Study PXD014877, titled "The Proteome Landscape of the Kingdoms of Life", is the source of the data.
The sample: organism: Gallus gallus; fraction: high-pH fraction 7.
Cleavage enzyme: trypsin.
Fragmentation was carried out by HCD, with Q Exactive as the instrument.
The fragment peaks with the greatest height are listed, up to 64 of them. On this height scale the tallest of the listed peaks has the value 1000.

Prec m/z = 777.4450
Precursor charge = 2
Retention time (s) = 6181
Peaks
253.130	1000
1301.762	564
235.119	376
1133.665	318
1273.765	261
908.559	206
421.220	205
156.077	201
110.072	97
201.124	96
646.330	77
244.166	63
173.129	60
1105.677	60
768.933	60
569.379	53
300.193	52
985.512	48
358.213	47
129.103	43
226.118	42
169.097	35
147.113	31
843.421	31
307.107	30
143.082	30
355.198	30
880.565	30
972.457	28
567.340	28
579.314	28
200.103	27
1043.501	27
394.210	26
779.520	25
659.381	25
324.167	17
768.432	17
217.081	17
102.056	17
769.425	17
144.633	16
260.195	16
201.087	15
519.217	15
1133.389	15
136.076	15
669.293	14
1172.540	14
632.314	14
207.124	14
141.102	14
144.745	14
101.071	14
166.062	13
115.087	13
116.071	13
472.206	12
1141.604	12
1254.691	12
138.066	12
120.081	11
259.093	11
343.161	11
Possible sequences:
#1 SIVIRPLEPQPAPH - very strong
Mods: none
Molecular formula: C71H116N20O19
Share of listed intensity explained: 84%
Neutral mass: 1552.875 Da
Peptide ends: one end was not made by the enzyme
Residues the ladder does not order: S1-I2, P6-L7, P9-Q10
Peaks accounted for: imm(Q) = 101.071, imm(E) = 102.056, imm(H) = 110.072, y1-H2O = 138.066, internal PA-CO = 141.102, y1 = 156.077, internal PA = 169.097, a2 = 173.129, b2 = 201.124, internal PQ = 226.118, y2-H2O = 235.119, y2 = 253.130, b3 = 300.193, y3 = 324.167, internal PQPA = 394.210, y4 = 421.220, b10++ = 567.340, b5 = 569.379, y6 = 646.330, prec-NH3++ = 768.933, b7 = 779.520, a8 = 880.565, b8 = 908.559, y9 = 985.512, a10 = 1105.677, b10 = 1133.665, y10 = 1141.604, y11 = 1254.691, a12 = 1273.765, b12 = 1301.762